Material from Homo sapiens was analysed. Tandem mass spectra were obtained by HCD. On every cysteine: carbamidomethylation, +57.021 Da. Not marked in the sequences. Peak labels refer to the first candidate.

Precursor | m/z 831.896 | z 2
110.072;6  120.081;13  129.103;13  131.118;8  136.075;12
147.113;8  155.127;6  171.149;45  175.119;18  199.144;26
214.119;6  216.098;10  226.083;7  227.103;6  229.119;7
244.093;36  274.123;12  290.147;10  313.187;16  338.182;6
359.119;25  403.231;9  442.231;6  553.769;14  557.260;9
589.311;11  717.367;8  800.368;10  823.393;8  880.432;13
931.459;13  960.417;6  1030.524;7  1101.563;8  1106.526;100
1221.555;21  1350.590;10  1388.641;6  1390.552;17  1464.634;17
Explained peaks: 175.119 -> y1+ +R; 290.147 -> y2+ +D; 403.231 -> y3+ +I; 589.311 -> y4+ +W; 717.367 -> y5+ +Q; 880.432 -> y6+ +Y; 1106.526 -> y8+ +PE; 553.769 -> y8++; 1221.555 -> y9+ +D; 1350.590 -> y10+ +E; 1464.634 -> y11+ +N; 199.144 -> b2+ +VV; 313.187 -> b3+ +N; 442.231 -> b4+ +E; 557.260 -> b5+ +D; 171.149 -> a2+; 214.119 -> int. VN; 216.098 -> int. NE-CO; 226.083 -> int. NE-H2O; 227.103 -> int. PE; 229.119 -> int. ID; 244.093 -> int. NE; 359.119 -> int. NED; 136.075 -> Imm-Y
Possible identities:
1. VVNEDPEYQWIDR: 99%
Modifications: none; Theoretical neutral mass: 1661.7686 Da; Intensity explained: 75%; Bonds covered: 10 of 12; Organism: Homo sapiens; Precursor neutral mass: 1661.777 Da; Residues the ladder does not order: P6-E7